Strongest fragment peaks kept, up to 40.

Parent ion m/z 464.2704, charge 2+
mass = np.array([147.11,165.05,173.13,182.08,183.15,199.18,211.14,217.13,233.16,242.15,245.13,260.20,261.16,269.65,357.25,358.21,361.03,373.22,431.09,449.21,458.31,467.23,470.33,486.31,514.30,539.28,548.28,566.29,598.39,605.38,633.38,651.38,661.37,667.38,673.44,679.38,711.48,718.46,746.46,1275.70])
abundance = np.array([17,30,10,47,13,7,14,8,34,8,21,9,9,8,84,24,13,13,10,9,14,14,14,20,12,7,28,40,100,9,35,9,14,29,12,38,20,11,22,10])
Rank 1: FLKPFIY (98%)
Mods: none; Molecular formula: C50H70N8O9; Intensity explained: 32%; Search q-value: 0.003; Organism: Mus musculus; Observed mass: 926.526 Da
Assigned peaks:
- 182.08: y1
- 233.16: a2
- 261.16: b2
- 358.21: int(PFI)
- 373.22: int(KPF)
- 458.31: a4
- 486.31: b4
- 539.28: y4
- 605.38: a5
- 633.38: b5
- 667.38: y5
- 718.46: a6
- 746.46: b6

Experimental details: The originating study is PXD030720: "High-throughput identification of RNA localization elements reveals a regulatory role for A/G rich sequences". Species of origin: Mus musculus. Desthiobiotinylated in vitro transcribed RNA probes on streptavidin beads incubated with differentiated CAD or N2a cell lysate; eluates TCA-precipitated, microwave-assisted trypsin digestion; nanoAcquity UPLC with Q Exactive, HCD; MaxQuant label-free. Sample conditions: material: RNA pull-down eluate from differentiated neuronal cell lysate; extract: desthiobiotinylated RNA affinity purification. Peptides were produced with trypsin as the protease. The spectra were recorded on Q Exactive HF. These are deconvoluted peaks, so an ion of higher charge, the precursor included, can appear at its 1+ m/z.